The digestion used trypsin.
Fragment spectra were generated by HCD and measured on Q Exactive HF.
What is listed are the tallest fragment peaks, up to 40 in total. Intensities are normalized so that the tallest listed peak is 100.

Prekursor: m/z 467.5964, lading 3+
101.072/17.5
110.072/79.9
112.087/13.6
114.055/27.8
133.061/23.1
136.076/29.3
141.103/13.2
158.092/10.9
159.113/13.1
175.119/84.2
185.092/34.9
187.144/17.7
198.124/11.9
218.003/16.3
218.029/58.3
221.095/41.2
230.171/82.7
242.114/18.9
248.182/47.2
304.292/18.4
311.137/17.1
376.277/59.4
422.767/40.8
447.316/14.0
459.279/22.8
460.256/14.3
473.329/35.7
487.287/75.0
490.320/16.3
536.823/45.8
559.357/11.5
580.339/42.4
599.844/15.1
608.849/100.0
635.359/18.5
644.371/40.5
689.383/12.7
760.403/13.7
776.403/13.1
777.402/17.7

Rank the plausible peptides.
1) [+42.0106]-AAGSVESQRPK[+229.1629] (0.99)

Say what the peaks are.
- imm(Q), 101.072
- imm(R-NH3), 112.087
- b1, 114.055
- b2, 185.092
- whole tag, 230.171
- b3, 242.114
- b4-H2O, 311.137
- y1, 376.277
- y5 2+, 422.767
- y2, 473.329
- y6 2+, 487.287
- y7 2+, 536.823
- y8 2+, 580.339
- y9-H2O 2+, 599.844
- y9 2+, 608.849
- y10-H2O 2+, 635.359
- y10 2+, 644.371